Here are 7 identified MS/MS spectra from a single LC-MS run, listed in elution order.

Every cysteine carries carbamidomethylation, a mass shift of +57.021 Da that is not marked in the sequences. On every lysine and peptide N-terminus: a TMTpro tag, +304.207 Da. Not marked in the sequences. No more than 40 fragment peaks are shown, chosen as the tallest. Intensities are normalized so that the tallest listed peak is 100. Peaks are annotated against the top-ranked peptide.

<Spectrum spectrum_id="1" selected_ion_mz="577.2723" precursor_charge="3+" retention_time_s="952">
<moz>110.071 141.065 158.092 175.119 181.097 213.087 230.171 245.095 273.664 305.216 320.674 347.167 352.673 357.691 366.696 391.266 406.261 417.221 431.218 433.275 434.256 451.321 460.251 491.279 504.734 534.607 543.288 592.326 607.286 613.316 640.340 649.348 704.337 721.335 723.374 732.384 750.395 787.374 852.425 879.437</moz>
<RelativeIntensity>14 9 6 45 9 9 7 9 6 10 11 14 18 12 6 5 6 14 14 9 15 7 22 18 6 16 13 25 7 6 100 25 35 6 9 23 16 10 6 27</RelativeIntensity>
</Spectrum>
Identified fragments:
y(6)-CH4SO 640.340
y(1) 175.119
y(6) 704.337
b(6) 879.437
b(4) 649.348
b(3) 592.326
b(5)-H2O 732.384
y(4) 460.251
y(6)^2 352.673
b(2) 491.279
b(5) 750.395
b(1) 434.256
y(3) 347.167
y(5)-CH4SO 543.288
y(6)-CH4SO^2 320.674
y(7)-CH4SO 787.374
whole tag 305.216
M(ox)P internal 245.095
y(5) 607.286
y(1)-NH3 158.092
a(1) 406.261
Possible sequences:
  EGTGTEM(ox)PM(ox)IGDR: 99%

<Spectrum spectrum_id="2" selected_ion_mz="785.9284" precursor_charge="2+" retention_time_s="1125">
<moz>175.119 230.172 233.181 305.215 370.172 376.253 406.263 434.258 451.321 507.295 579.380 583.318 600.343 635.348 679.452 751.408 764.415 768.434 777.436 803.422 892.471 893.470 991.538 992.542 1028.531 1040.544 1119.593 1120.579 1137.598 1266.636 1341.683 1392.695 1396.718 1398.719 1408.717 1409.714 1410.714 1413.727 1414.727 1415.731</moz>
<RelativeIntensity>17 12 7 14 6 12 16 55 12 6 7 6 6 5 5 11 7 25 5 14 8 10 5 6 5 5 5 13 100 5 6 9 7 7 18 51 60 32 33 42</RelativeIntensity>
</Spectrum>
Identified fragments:
y(12) 1137.598
b(1) 434.258
y(8) 768.434
y(1) 175.119
a(1) 406.263
b(5) 803.422
whole tag 305.215
y(12)-NH3 1120.579
y(8)-NH3 751.408
y(6) 600.343
y(6)-NH3 583.318
PGSQ internal 370.172
b(11)-NH3 1266.636
y(11) 1040.544
y(12)-H2O 1119.593
b(8) 1028.531
Possible sequences:
  EPGSQPAGPASLR: 99%

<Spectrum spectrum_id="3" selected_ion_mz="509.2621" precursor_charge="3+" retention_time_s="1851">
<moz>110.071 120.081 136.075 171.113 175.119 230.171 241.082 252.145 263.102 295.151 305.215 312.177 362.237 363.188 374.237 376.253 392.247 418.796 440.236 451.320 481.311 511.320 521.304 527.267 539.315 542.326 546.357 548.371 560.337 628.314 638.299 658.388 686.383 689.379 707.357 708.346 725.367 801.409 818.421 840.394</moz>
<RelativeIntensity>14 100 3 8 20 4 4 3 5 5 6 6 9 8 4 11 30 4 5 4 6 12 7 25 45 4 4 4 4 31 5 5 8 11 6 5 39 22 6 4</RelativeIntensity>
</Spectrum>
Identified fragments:
immonium F 120.081
b(2) 539.315
y(6) 725.367
y(5) 628.314
b(1) 392.247
y(4) 527.267
b(4) 801.409
y(1) 175.119
immonium H 110.071
a(2) 511.320
b(3) 686.383
y(6)^2 363.188
b(2)-H2O 521.304
y(6)-H2O 707.357
whole tag 305.215
y(2) 312.177
y(6)-NH3 708.346
y(2)-NH3 295.151
FD internal 263.102
a(3) 658.388
y(3) 440.236
y(7) 840.394
Possible sequences:
  SFFDPTSQHR: 99%

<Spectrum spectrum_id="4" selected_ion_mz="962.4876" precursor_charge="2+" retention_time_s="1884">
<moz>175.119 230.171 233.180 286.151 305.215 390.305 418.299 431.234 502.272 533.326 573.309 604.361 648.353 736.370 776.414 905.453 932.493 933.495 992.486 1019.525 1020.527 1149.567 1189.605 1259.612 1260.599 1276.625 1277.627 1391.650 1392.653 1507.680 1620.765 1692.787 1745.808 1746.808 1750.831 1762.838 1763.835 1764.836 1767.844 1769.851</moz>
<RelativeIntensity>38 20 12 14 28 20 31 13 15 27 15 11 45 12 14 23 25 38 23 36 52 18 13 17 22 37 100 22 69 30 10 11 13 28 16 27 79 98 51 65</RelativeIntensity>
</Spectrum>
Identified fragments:
b(3) 648.353
y(1) 175.119
y(11) 1276.625
y(9) 1019.525
b(1) 418.299
whole tag 305.215
b(2) 533.326
y(8) 932.493
b(5) 905.453
b(6) 992.486
y(12) 1391.650
a(1) 390.305
y(11)-NH3 1259.612
y(4) 502.272
y(5) 573.309
y(2)-NH3 286.151
b(4) 776.414
y(3) 431.234
y(6) 736.370
Possible sequences:
  LDDQESPVYAAQQR: 99%

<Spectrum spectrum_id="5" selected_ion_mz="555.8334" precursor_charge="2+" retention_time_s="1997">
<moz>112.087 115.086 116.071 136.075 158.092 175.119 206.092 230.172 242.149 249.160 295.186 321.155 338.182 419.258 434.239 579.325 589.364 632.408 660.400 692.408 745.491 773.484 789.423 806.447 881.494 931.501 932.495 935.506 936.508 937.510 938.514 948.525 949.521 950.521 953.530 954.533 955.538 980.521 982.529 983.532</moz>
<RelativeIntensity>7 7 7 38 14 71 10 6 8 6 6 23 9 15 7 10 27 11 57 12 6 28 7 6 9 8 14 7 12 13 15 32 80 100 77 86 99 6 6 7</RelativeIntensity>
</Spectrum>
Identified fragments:
y(1) 175.119
b(4) 660.400
immonium Y 136.075
b(5) 773.484
b(3) 589.364
y(2)-NH3 321.155
b(1) 419.258
y(1)-NH3 158.092
y(6) 692.408
a(4) 632.408
y(5) 579.325
y(2) 338.182
LGA internal 242.149
y(3)-NH3 434.239
immonium R-NH3 112.087
a(5) 745.491
Possible sequences:
  NLGALYR: 99%

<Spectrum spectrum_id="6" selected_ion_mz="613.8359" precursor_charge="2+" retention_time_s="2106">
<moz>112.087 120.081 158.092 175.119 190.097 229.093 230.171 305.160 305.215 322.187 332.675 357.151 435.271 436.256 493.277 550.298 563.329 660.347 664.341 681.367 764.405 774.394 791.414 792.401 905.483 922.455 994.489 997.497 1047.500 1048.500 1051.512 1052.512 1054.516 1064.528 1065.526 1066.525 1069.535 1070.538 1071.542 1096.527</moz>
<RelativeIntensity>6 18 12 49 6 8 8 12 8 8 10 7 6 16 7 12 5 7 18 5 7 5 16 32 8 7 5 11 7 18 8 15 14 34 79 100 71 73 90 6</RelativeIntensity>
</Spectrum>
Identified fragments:
y(1) 175.119
b(5) 792.401
immonium F 120.081
b(4) 664.341
y(7) 791.414
b(1) 436.256
y(1)-NH3 158.092
b(3) 550.298
y(2)-NH3 305.160
b(6) 905.483
whole tag 305.215
y(2) 322.187
GGN internal 229.093
a(5) 764.405
b(2) 493.277
GGNQ internal 357.151
y(5)-NH3 660.347
y(3) 435.271
immonium R-NH3 112.087
y(4) 563.329
b(5)-H2O 774.394
Possible sequences:
  MGGNQLFR: 99%

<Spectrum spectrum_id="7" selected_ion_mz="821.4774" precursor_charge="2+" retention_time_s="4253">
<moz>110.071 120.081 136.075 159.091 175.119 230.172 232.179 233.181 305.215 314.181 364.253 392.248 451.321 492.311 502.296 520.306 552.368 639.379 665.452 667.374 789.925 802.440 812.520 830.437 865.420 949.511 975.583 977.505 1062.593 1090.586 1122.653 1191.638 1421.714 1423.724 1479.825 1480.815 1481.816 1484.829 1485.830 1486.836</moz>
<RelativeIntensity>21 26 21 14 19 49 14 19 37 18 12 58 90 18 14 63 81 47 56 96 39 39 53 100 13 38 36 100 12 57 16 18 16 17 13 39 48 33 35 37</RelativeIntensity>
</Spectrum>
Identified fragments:
b(5) 977.505
b(4) 830.437
b(3) 667.374
y(1) 451.321
y(2) 552.368
b(2) 520.306
b(1) 392.248
b(6) 1090.586
y(3) 665.452
y(4) 812.520
a(3) 639.379
a(4) 802.440
a(5) 949.511
whole tag 305.215
y(5) 975.583
immonium F 120.081
immonium Y 136.075
a(2) 492.311
b(7) 1191.638
y(6) 1122.653
b(2)-H2O 502.296
a(1) 364.253
a(6) 1062.593
Possible sequences:
  SQFYFLTK: 99%

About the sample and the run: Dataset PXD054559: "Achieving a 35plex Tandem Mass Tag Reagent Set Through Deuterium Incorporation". The sample derives from Homo sapiens. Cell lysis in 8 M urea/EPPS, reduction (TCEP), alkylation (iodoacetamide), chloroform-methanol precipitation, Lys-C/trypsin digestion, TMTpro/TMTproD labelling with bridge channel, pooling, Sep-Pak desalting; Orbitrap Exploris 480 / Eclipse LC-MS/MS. Sample details: material: cells. Proteolysis: trypsin. Fragmented using HCD.